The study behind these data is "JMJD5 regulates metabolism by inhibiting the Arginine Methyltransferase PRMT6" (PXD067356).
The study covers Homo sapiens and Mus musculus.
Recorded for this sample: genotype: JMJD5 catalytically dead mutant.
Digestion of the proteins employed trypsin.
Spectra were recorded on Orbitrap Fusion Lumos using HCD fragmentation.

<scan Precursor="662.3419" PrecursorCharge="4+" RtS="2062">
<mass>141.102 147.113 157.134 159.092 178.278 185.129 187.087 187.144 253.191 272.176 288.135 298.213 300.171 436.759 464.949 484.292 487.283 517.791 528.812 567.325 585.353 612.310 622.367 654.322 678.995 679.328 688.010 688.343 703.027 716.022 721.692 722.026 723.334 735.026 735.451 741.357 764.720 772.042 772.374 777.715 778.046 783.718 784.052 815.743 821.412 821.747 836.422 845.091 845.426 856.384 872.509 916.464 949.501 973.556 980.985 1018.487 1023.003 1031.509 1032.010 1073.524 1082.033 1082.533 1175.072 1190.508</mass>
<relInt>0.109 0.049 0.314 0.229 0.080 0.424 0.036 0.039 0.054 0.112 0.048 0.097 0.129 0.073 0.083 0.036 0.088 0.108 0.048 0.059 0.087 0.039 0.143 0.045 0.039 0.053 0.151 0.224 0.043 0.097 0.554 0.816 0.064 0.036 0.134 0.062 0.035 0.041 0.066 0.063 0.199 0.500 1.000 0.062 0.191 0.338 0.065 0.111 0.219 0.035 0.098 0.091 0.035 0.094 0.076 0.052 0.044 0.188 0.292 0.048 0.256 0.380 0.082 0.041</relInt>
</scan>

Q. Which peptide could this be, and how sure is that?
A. IAIWTTEC(cam)ENREAVTHIGRVYK (secure)

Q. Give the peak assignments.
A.
y1 147.113
a2 157.134
imm W 159.092
b2 185.129
IW-CO internal 272.176
WT internal 288.135
b3 298.213
IW internal 300.171
y7^2 436.759
b4 484.292
y8^2 487.283
b5-H2O 567.325
y5 622.367
y16^3 654.322
y17^3 688.010
y17^3 iso1 688.343
y18^3 721.692
y18^3 iso1 722.026
y6 735.451
y19^3 783.718
y19^3 iso1 784.052
y20^3 821.412
y20^3 iso1 821.747
y21^3 845.091
y21^3 iso1 845.426
y7 872.509
y15^2 916.464
y8 973.556
y16^2 980.985
y17-NH3^2 1023.003
y17^2 1031.509
y17^2 iso1 1032.010
y18-NH3^2 1073.524
y18^2 1082.033
y18^2 iso1 1082.533
y19^2 1175.072

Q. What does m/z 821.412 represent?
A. Peak at m/z 821.412, assigned y20^3: the last 20 residues (IWTTECENREAVTHIGRVYK), charge 3+.

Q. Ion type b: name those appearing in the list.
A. b2, b3 and b4.

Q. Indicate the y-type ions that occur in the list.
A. y1, y5, y6, y7, y8, y15, y16, y17, y18, y19, y20 and y21.

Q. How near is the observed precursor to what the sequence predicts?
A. Using the theoretical m/z of 662.3419, one obtains an error of 0.0 ppm.